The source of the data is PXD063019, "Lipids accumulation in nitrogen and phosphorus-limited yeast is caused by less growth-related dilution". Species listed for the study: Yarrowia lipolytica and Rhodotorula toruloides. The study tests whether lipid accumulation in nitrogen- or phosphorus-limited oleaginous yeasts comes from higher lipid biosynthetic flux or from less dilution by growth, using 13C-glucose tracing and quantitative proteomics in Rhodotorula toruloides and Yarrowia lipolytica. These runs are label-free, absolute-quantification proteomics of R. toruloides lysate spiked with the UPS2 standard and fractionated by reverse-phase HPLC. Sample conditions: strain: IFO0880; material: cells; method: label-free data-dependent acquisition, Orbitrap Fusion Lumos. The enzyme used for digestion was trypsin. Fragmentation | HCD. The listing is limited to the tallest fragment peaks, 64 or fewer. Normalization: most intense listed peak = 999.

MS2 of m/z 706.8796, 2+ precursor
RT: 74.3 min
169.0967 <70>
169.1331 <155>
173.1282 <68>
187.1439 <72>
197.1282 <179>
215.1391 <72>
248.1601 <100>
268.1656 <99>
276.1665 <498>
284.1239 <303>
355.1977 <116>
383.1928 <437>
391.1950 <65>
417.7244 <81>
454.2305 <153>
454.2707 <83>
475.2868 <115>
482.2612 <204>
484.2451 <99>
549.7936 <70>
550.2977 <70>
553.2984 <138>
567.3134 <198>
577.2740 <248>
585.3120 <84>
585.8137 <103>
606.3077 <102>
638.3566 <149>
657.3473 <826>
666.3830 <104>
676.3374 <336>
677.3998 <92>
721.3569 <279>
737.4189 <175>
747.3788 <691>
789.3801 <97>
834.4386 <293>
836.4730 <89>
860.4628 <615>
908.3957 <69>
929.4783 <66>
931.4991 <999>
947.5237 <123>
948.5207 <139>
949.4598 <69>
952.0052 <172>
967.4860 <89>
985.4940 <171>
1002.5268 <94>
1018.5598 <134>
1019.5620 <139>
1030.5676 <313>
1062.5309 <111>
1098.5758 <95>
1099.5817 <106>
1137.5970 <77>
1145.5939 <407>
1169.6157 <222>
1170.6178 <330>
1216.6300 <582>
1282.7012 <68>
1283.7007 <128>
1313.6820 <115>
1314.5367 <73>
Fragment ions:
| m/z | ion |
|---|---|
| 276.1665 | y2 |
| 391.1950 | y3 |
| 577.2740 | y4 |
| 676.3374 | y5 |
| 747.3788 | y6 |
| 860.4628 | y7 |
| 931.4991 | y8 |
| 1030.5676 | y9 |
| 1145.5939 | y10 |
| 1216.6300 | y11 |
| 1313.6820 | y12 |
| 657.3473 | y12^2+ |
| 197.1282 | b2 |
| 268.1656 | b3 |
| 383.1928 | b4 |
| 482.2612 | b5 |
| 553.2984 | b6 |
| 666.3830 | b7 |
| 737.4189 | b8 |
| 1137.5970 | b11 |
| 169.1331 | a2 |
| 355.1977 | a4 |
| 169.0967 | int. PA |
| 284.1239 | int. PAD |
| 454.2305 | int. PADVA |
| 567.3134 | int. PADVAL |
Match: VPADVALAVWDTR [99%]
Modifications: none | Calculated monoisotopic mass: 1411.7460 Da | Error: -0.9 ppm | Intensity explained: 64% | Neutral mass: 1411.745 Da | Order not fixed by the main ion series: T12-R13